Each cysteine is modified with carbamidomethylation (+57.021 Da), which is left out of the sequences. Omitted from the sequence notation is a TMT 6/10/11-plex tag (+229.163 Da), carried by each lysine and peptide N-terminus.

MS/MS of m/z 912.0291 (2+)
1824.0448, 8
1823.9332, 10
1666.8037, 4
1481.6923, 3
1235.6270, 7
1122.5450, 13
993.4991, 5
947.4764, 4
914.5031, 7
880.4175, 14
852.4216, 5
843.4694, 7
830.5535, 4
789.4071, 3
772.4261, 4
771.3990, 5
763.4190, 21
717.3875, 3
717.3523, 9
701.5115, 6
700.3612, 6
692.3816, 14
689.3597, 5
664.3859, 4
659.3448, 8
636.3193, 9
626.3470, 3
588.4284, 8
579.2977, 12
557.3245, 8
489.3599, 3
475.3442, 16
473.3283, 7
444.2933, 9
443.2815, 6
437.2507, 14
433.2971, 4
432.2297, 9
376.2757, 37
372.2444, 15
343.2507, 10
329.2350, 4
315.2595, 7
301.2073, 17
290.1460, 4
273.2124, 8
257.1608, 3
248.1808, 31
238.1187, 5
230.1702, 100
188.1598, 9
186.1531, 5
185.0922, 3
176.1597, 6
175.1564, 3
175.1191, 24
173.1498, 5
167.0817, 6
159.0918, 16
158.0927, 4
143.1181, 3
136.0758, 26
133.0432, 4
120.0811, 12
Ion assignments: imm C(cam) at 133.0432, imm Y at 136.0758, intact tag at 230.1702, a1 at 273.2124, b1 at 301.2073, b2 at 372.2444, y1 at 376.2757, b3 at 443.2815, y2 at 475.3442, b4 at 557.3245, y3 at 588.4284, a5 at 689.3597, y4 at 701.5115, b5 at 717.3523, y5 at 830.5535, a6 at 852.4216, b6 at 880.4175, b7 at 993.4991, b8 at 1122.5450, b9 at 1235.6270
Proposed peptide: AAANCYIELIVK, 0.99
Modifications: only the fixed ones
Chemical formula: C77[13C]8H141N17[15N]2O22S
Mass error: +0.4 ppm
Share of listed intensity explained: 48%
Bond coverage: 11 of 11

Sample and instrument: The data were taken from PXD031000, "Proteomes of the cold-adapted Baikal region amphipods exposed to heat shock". Sample details: organism: Eulimnogammarus cyaneus; material: whole body; mixed conditions: heat shock (24.6 °C, 24 h), control 6 °C before and after exposition, pooled reference. The protease used was trypsin. For these measurements the instrument was Q Exactive. Where isotope peaks gave a fragment's charge, it was converted to its singly charged m/z.